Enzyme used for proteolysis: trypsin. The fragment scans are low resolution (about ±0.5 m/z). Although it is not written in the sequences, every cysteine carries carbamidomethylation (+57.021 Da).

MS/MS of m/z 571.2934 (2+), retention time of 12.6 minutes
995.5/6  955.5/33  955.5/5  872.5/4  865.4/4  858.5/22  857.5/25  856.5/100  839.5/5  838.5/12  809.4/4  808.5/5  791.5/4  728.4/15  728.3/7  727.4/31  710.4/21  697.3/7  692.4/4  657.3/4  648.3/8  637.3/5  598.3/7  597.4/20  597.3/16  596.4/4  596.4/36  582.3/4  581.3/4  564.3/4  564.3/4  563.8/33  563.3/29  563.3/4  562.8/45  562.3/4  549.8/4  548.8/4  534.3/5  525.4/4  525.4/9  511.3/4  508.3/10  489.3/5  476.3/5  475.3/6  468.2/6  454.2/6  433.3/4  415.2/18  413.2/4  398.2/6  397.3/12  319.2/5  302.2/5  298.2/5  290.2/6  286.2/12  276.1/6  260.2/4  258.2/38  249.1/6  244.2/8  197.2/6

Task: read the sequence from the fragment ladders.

Precursor (2+) at m/z 571.2934: neutral mass 1140.572 Da.

y series, read from the C-terminus, beginning at water plus a proton (19.018):
y2 260.2: +241.2 = a gap (could be K/Q + L/I, in either order)
y3 397.3: +137.1 = H
y4 525.4: +128.1 = K/Q
y5 596.4: +71.0 = A
y6 727.4: +131.0 = M
y7 856.5: +129.1 = E
y8 955.5: +99.0 = V
Remaining mass between the last y ion and MH+: 186.1 = W

b fragments, read from the N-terminus, starting with one proton (1.007):
b2 286.2: +285.2 = a gap (could be E + R, or V + W, in either order)
b3 415.2: +129.0 = E
b 995.5: +580.3 = a gap (residues unknown)
Delta (MH+ - H2O - last b): 128.1 = K/Q

From b 995.5, y 260.2 and the neutral mass: 113.1 = L/I

For the matched peptide, WVEMAQHLK, the calculated mass is 1140.575 Da. The ladders do not distinguish L from I or K from Q.

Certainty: near certain
Assignments: a2 258.2, y2 260.2, b2 286.2, y3 397.3, b3 415.2, y4-NH3 508.3, y4 525.4, precursor-H2O(2+) 562.3, y5 596.4, y6-NH3 710.4, y6 727.4, y7-H2O 838.5, y7 856.5, y7 iso1 857.5, b7-NH3 865.4, y8 955.5, b8 995.5